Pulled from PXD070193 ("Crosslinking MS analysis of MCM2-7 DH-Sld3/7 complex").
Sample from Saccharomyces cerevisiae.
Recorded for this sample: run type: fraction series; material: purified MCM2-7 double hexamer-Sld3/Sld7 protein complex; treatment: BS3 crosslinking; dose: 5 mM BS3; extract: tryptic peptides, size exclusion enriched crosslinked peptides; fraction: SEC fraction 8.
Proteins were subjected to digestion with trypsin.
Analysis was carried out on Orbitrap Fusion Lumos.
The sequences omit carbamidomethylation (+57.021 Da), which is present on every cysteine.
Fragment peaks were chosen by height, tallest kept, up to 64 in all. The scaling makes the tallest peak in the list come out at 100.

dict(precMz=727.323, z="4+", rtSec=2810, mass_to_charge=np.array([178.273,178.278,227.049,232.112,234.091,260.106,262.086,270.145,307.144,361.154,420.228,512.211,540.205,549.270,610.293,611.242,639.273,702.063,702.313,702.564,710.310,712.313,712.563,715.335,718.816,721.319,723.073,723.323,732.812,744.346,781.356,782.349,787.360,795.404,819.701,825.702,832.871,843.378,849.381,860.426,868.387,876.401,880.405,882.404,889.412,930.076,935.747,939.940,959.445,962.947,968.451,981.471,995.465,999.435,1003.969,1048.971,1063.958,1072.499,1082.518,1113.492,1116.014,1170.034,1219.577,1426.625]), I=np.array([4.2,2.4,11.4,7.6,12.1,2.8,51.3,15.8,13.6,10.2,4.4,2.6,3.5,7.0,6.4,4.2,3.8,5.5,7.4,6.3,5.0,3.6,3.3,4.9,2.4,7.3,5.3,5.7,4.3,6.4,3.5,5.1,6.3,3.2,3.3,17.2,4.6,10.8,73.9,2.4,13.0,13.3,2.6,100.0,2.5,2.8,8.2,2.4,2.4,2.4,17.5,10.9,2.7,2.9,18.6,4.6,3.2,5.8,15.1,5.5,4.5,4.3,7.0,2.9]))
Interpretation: TCVADESHAGCEK[+42.0106]SLHTLFGDELCK
Posterior probability: 0.85
Lower-ranked matches: another sequence or form, probability 0.15
PTMs: acetylation on K13; Monoisotopic mass: 2905.2681 Da; Matched intensity: 78%; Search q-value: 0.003; From protein: Albumin (ALB, P02769); Neutral mass: 2905.263 Da
Assigned peaks:
y2 307.14
y3 420.23
y4 549.27
y6 721.32
y7 868.39
y8 981.47
y9 1082.52
y10 1219.58
y10²⁺ 610.29
y13²⁺ 795.40
y15²⁺ 939.94
y16²⁺ 968.45
y17²⁺ 1003.97
y18²⁺ 1072.50
y18³⁺ 715.34
y19²⁺ 1116.01
y19³⁺ 744.35
y20³⁺ 787.36
y21³⁺ 825.70
y22³⁺ 849.38
y23³⁺ 882.40
y24³⁺ 935.75
y24⁴⁺ 702.06
b2 262.09
b3 361.15
y16-H2O²⁺ 959.45
y17-NH3²⁺ 995.47
b20-NH3²⁺ 1113.49
a2 234.09
precursor-NH3⁴⁺ 723.07
internal CV-CO 232.11
internal CV 260.11
y24⁴⁺ isotope 702.31
y24⁴⁺ 2nd isotope 702.56
precursor-NH3⁴⁺ isotope 723.32